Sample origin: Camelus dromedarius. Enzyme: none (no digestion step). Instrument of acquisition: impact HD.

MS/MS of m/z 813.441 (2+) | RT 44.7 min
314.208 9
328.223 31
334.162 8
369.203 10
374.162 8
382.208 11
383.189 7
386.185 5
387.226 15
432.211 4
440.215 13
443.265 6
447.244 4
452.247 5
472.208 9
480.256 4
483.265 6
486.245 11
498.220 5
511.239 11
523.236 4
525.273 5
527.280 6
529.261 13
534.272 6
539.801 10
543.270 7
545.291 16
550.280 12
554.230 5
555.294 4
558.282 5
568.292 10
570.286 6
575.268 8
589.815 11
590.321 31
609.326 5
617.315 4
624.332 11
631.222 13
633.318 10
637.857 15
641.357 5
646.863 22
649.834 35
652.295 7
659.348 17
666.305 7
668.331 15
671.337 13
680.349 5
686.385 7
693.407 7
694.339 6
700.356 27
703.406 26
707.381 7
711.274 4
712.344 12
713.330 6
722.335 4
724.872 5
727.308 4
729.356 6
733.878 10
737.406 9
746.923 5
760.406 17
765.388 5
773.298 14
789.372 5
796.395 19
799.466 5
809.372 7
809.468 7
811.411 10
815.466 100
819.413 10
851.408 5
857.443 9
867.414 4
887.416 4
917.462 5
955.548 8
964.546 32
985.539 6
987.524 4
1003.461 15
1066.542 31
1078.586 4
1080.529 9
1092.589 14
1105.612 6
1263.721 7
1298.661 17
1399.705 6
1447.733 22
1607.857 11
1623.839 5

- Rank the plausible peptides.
  LITPSEKSVHSLISD [0.99]

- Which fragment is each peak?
  int(SLI) (314.208), b3 (328.223), y3 (334.162), int(SEKS) (432.211), y4 (447.244), int(PSEKS) (529.261), y5 (534.272), b11++ (590.321), b12-H2O++ (637.857), b6 (641.357), b12++ (646.863), y12++ (649.834), y6 (671.337), y13++ (700.356), b13++ (703.406), b14++ (746.923), y8 (857.443), b9 (955.548), y9 (985.539), y12 (1298.661), y13 (1399.705)